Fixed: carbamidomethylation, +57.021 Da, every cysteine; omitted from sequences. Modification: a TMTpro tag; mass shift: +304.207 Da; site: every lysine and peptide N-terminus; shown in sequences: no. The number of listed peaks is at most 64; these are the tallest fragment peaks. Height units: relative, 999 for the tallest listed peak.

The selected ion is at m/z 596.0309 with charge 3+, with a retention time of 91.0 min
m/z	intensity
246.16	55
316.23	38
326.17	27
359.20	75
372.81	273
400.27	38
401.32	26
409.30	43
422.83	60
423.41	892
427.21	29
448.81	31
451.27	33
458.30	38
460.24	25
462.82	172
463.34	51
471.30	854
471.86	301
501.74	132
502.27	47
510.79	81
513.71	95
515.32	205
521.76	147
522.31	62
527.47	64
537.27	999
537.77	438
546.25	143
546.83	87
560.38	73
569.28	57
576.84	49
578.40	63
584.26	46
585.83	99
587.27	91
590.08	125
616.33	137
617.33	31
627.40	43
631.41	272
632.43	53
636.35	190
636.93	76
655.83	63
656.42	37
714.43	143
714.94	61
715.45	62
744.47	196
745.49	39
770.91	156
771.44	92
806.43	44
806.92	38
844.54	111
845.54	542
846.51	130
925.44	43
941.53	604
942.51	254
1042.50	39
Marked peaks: 246.16: y2; 359.20: y3; 458.30: y4; 515.32: y5; 616.33: y6; 844.54: y8; 422.83: y8²⁺; 941.53: y9; 471.30: y9²⁺; 1042.50: y10; 521.76: y10²⁺; 578.40: y11²⁺; 560.38: b3; 631.41: b4; 744.47: b5; 372.81: b5²⁺; 845.54: b6; 585.83: b9²⁺; 636.35: b10²⁺; 714.43: b12²⁺; 770.91: b13²⁺; 806.43: b14²⁺; 576.84: b9-H2O²⁺; 627.40: b10-H2O²⁺; 655.83: b11-H2O²⁺; 590.08: precursor-H2O³⁺; 617.33: y6 isotope; 632.43: b4 isotope; 745.49: b5 isotope; 846.51: b6 isotope
Putative IDs:
#1 LAAALTPEVTGVLAR 99%
PTMs: only the fixed ones; Monoisotopic mass: 1785.0685 Da; Error: +1.3 ppm; Intensity explained: 51%; Bond coverage: 11 of 14; Order taken from the database: L1-A3, E8-V9

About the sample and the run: Species sampled: Streptomyces formicae. Sample details: material: whole-cell biomass; medium: SFM agar; time: 5 days growth. Digestion was done with trypsin. Spectra were acquired by CID fragmentation; the instrument was Orbitrap Eclipse. Fragments were measured at unit resolution, so match them within 0.5 m/z.